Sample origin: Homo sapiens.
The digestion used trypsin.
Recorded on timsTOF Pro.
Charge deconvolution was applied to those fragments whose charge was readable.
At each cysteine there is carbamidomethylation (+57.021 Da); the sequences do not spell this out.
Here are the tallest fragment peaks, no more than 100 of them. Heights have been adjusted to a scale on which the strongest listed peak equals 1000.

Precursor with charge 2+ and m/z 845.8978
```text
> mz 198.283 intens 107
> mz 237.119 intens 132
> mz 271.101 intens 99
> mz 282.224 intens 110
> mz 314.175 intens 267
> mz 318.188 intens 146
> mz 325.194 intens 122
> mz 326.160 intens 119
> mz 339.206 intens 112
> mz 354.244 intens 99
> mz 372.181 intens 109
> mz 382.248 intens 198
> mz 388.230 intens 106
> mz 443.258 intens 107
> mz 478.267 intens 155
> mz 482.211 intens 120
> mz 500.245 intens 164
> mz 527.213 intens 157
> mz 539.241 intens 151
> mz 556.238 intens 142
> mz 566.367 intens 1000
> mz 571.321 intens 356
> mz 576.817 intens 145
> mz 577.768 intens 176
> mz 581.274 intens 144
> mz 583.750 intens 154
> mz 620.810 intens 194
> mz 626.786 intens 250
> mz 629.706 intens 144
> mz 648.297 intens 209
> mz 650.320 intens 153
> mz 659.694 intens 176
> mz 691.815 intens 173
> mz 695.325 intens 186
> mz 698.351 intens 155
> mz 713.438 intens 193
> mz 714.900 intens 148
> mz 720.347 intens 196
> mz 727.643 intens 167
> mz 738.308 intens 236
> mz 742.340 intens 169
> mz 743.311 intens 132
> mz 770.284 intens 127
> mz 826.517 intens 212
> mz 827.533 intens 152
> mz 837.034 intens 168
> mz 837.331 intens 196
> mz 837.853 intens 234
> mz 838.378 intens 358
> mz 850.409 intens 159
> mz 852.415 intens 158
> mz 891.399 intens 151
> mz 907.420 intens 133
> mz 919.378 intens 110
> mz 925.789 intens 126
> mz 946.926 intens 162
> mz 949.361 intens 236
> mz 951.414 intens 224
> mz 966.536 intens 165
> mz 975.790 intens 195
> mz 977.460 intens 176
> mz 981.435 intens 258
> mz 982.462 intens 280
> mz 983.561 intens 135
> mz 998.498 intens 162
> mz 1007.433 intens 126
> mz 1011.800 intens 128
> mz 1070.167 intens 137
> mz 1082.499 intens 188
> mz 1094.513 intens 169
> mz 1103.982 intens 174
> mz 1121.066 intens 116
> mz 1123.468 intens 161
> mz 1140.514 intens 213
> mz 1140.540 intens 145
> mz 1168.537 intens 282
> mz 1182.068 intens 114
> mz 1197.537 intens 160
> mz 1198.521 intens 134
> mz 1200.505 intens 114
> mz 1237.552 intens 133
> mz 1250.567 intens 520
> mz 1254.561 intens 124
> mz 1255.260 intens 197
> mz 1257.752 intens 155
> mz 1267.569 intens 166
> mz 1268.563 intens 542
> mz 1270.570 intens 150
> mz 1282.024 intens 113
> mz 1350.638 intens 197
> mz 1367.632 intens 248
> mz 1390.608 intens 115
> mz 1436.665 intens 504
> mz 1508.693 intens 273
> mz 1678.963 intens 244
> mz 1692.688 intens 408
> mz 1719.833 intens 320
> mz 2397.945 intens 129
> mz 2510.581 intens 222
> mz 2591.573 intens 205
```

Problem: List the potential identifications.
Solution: AIEEGVNHMWTVSAF
Certainty: very strong, 99%

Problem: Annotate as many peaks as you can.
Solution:
b11	1268.56
b11-H2O	1250.57
b13-H2O	1436.67
b14-NH3	1508.69
b3	314.18
b9	981.44
b12	1367.63
b12-NH3	1350.64
b7-H2O	695.33
b5	500.25
b8	850.41
y2	237.12
b9-H2O(2+)	482.21

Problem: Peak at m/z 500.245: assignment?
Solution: The peak at m/z 500.245 is b5: the first 5 residues (AIEEG), charge 1+.